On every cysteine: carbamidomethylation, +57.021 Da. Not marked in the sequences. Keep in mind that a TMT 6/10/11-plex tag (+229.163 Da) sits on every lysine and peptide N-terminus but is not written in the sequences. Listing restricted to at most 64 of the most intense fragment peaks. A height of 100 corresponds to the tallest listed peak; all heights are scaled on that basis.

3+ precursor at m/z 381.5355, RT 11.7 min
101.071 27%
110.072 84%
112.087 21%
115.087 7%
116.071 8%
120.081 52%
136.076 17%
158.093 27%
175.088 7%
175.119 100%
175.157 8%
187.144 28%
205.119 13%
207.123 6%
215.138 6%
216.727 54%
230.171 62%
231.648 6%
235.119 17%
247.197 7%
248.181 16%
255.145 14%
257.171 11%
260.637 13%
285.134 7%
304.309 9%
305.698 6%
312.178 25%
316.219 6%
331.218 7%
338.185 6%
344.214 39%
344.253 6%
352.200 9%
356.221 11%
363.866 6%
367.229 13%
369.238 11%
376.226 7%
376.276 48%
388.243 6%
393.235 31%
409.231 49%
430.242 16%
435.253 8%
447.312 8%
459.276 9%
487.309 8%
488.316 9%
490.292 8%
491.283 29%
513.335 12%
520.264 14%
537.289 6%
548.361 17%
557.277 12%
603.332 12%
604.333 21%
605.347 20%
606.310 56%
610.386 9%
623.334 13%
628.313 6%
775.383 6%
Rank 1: NFDQPHR (confident, 99%)
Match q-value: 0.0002; Source protein: Endoribonuclease Dicer (Dicer1, A6JER2); Position in protein: 938-944; Residues the ladder does not order: none
Interpreted peaks: 175.12: y1, 110.07: imm H, 230.17: intact tag, 606.31: b3, 120.08: imm F, 409.23: y3, 344.21: b1, 491.28: b2, 158.09: y1-NH3, 101.07: imm Q, 312.18: y2, 112.09: imm R-NH3, 235.12: int PH, 520.26: y4-NH3, 260.64: y4-NH3(2+), 205.12: y3(2+), 316.22: a1, 207.12: int PH-CO, 537.29: y4

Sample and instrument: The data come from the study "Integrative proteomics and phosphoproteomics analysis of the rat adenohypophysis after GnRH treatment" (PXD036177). The biological source of the sample is Rattus norvegicus. Experimental condition: material: adenohypophysis; multiplexed conditions: negative control and GnRH (gonadorelin) treated. Enzyme used for proteolysis: trypsin. MS instrument: Q Exactive HF | fragmentation: HCD.